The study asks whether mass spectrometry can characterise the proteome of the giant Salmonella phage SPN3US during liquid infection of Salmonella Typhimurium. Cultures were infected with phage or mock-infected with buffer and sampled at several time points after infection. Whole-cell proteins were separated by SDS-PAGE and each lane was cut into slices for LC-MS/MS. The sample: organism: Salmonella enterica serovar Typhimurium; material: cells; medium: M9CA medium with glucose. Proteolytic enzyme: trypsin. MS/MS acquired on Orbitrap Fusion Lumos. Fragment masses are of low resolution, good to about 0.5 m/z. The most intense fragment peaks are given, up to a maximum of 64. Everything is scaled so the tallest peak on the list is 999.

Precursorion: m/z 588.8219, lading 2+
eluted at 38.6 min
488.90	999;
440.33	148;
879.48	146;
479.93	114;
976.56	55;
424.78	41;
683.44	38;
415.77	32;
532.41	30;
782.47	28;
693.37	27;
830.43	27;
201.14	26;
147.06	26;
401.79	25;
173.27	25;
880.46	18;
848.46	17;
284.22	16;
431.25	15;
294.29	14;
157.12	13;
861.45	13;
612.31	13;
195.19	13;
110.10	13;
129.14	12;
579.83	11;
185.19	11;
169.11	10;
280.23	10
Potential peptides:
1. LSPPVAEQAHK (confidence 99%)
Mods: none | Molecular formula: C52H85N15O16 | Bond coverage: 7 of 10 | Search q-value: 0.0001 | Measured neutral mass: 1175.629 Da | Residues the ladder does not order: A6-A9
Fragment assignments:
m/z 110.10: H immonium
m/z 129.14: y1-H2O
m/z 147.06: y1
m/z 173.27: a2
m/z 201.14: b2
m/z 280.23: b3-H2O
m/z 284.22: y2
m/z 440.33: y8^2
m/z 479.93: y9-H2O^2
m/z 488.90: y9^2
m/z 532.41: y10^2
m/z 683.44: y6
m/z 782.47: y7
m/z 861.45: y8-H2O
m/z 879.48: y8
m/z 880.46: y8 iso1
m/z 976.56: y9